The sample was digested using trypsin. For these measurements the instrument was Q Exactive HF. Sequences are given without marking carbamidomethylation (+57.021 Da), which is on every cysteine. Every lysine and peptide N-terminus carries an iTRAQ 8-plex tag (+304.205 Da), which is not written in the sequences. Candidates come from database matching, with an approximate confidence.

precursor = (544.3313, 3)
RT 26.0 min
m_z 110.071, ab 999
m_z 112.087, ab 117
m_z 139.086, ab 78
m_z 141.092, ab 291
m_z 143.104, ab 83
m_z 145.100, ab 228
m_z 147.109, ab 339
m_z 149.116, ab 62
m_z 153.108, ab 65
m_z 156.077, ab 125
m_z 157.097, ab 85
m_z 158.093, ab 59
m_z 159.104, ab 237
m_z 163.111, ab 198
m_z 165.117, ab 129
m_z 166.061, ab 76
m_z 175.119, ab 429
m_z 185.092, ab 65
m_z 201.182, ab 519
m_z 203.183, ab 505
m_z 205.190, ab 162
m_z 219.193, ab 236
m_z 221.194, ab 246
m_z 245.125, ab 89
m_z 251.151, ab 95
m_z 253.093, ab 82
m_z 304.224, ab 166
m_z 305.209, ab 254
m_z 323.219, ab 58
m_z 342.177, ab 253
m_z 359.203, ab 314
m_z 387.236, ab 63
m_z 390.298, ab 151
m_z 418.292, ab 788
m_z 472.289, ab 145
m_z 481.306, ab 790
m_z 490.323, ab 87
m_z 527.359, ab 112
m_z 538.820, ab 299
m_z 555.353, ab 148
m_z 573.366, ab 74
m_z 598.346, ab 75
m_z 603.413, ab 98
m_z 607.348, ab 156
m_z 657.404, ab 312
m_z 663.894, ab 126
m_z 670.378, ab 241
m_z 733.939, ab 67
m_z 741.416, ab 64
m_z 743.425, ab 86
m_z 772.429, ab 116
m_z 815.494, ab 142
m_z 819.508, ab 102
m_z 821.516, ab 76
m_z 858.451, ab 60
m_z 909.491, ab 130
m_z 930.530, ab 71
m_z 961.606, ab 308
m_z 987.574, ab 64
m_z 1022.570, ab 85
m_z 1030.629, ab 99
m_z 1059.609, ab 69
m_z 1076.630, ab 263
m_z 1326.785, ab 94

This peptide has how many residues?
The peptide has 9 residues.

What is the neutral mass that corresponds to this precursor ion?
Multiplying (m/z − 1.00728) by 3 gives a neutral mass of 1629.972 Da.

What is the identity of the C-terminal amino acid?
Arginine (R)

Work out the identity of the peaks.
y1+ +R (175.119); y3+ +PS (359.203); y4+ +L (472.289); y6+ +GK (961.606); y6++ (481.306); y7+ +N[+0.9840] (1076.630); y7++ (538.820); y8++ +H (607.348); b1+ +L (418.292); b2+ +H (555.353); b3+ +N[+0.9840] (670.378); y1-NH3+ (158.093); y2-NH3+ (245.125); y3-NH3+ (342.177); y7-NH3+ (1059.609); y8-H2O++ (598.346); a1+ (390.298); a2+ (527.359); internal PS-CO (157.097); internal PS (185.092); internal HN[+0.9840] (253.093); internal GKL (603.413); immonium H (110.071); immonium R-NH3 (112.087); whole tag (305.209)

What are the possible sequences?
LHN[+0.9840]GKLPSR
ID confidence: secure, 99%

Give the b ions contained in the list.
b1, b2 and b3.

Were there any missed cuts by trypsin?
It contains 1, located after K5.

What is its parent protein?
Basement membrane-specific heparan sulfate proteoglycan core protein (A0A8C2SDJ3), residues 1809 to 1817 (not unique: other genes encoding it, 1).

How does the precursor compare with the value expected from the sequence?
Expected m/z 544.3331; deviation -3.4 ppm.